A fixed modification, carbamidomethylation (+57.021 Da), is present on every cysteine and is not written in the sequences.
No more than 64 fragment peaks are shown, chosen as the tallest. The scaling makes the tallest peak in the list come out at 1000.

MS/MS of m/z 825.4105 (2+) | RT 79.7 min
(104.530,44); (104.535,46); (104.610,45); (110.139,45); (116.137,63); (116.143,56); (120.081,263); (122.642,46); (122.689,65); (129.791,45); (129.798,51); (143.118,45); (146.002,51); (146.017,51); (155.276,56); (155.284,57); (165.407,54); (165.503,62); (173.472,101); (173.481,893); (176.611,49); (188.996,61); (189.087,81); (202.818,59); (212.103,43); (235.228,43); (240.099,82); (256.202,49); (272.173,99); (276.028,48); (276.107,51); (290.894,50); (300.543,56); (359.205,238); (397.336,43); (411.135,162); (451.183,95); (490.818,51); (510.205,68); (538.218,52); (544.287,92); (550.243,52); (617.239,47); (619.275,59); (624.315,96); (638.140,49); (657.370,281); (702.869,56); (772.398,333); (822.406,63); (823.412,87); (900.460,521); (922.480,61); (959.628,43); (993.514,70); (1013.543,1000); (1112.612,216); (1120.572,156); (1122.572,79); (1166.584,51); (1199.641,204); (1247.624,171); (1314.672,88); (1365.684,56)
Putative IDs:
  STFDSVLQDINASPR, 99%
PTMs: none; Formula: C70H112N20O26; Theoretical neutral mass: 1648.8057 Da; Precursor error: +0.5 ppm; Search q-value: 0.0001; Protein: NAD-dependent epimerase/dehydratase family protein (DVU_0319, Q72F95); Location: 2-16; Species: Nitratidesulfovibrio vulgaris; Stretches of unproven order: S1-T2, N11-A12, P14-R15
Ions assigned: immonium F = 120.081; b2 = 189.087; y2 = 272.173; y3 = 359.205; b4 = 451.183; b5 = 538.218; y5 = 544.287; b6-H2O = 619.275; y6 = 657.370; y7 = 772.398; y8 = 900.460; y9 = 1013.543; y10 = 1112.612; y11 = 1199.641; y12 = 1314.672

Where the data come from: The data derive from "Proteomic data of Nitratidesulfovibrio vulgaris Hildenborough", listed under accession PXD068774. Sampled organism(s): Nitratidesulfovibrio vulgaris str. Hildenborough. Enzymatic digestion was performed using trypsin. Instrument: Orbitrap Fusion; fragmentation: HCD.